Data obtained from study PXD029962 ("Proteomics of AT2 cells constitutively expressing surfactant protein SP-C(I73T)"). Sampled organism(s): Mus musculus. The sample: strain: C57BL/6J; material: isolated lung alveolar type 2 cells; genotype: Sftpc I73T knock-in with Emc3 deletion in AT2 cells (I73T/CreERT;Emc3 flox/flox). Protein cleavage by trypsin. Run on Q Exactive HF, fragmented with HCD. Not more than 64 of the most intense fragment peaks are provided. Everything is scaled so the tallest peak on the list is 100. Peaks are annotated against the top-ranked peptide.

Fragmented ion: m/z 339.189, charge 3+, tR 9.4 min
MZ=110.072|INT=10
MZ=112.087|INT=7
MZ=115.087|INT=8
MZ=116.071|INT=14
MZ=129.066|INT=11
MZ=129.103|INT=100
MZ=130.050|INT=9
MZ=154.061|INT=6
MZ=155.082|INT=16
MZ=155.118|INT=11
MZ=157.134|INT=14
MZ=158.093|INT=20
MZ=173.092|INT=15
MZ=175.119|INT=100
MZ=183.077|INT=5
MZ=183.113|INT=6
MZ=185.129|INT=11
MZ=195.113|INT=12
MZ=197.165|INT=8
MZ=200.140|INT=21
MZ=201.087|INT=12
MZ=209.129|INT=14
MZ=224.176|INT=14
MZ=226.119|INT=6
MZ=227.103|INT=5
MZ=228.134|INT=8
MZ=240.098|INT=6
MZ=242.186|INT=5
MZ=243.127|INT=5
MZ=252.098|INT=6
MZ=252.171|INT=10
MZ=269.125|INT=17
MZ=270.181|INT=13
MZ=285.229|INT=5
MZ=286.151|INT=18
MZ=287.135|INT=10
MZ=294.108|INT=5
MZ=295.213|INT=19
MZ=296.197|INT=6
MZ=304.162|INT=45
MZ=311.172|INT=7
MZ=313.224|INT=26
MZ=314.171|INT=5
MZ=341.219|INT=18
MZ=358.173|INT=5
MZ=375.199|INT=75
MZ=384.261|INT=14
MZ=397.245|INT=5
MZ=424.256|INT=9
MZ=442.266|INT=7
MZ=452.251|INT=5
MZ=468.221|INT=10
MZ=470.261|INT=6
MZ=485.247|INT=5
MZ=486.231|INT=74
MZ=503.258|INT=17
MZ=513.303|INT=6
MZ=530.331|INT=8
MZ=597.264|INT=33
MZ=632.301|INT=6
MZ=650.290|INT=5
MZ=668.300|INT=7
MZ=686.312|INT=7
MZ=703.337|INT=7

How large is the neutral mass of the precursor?
1014.545 Da, the result of (m/z minus 1.00728) times 3.

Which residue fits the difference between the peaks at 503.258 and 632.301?
Gap: 129.043 | Match: glutamate (E) | Residue mass: 129.043

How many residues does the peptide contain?
Residues: 9.

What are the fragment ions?
y1 = 175.119 | y2 = 304.162 | y3 = 375.199 | y4 = 503.258 | y5 = 632.301 | y6 = 703.337 | b2 = 200.140 | b3 = 313.224 | b4 = 384.261 | b5 = 513.303 | y1-NH3 = 158.093 | y2-H2O = 286.151 | y2-NH3 = 287.135 | y3-NH3 = 358.173 | y4-H2O = 485.247 | y4-NH3 = 486.231 | y4-H2O²⁺ = 243.127 | y6-NH3 = 686.312 | b2-NH3 = 183.113 | b3-H2O = 295.213 | b3-NH3 = 296.197 | a3 = 285.229 | internal LA-CO = 157.134 | internal AE-CO = 173.092 | internal AE-H2O = 183.077 | internal LA = 185.129 | internal AE = 201.087 | internal KL = 242.186 | internal LAE = 314.171 | internal KLAE = 442.266 | imm(R-NH3) = 112.087

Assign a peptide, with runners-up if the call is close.
AKLAEQAER - very strong